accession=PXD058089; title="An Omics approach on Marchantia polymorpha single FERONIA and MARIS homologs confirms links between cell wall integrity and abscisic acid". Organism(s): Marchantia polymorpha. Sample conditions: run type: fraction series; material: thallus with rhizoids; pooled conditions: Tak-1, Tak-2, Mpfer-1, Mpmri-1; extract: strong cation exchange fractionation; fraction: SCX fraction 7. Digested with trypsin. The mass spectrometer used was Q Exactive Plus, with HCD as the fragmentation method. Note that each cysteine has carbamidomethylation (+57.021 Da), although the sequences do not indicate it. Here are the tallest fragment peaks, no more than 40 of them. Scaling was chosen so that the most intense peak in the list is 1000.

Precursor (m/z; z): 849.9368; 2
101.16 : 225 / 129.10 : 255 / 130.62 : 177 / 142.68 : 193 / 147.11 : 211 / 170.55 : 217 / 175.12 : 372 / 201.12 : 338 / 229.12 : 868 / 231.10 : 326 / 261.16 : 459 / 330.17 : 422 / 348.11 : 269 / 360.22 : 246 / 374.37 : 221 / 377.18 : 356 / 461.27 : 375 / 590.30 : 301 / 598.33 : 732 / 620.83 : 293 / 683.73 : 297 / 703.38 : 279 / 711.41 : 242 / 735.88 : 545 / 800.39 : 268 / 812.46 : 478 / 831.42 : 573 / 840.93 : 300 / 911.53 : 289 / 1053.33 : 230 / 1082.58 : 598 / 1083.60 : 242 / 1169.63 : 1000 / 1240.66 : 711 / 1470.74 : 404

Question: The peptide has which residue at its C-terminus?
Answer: The residue is lysine (K).

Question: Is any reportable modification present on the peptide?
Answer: Nope.

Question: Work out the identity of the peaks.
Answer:
129.10 y1-H2O
147.11 y1
201.12 a2
229.12 b2
231.10 internal ET
261.16 y2
330.17 b3
360.22 y3
461.27 y4
598.33 y5
620.83 y12++
711.41 y6
735.88 y14++
800.39 y15++
812.46 y7
840.93 precursor-H2O++
911.53 y8
1082.58 y10
1169.63 y11
1240.66 y12
1470.74 y14

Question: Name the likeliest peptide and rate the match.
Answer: {"VETEASGNVTLHTVNK": "99%"}

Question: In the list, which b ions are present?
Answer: b2 and b3.

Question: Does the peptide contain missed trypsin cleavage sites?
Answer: Missed cleavages: none.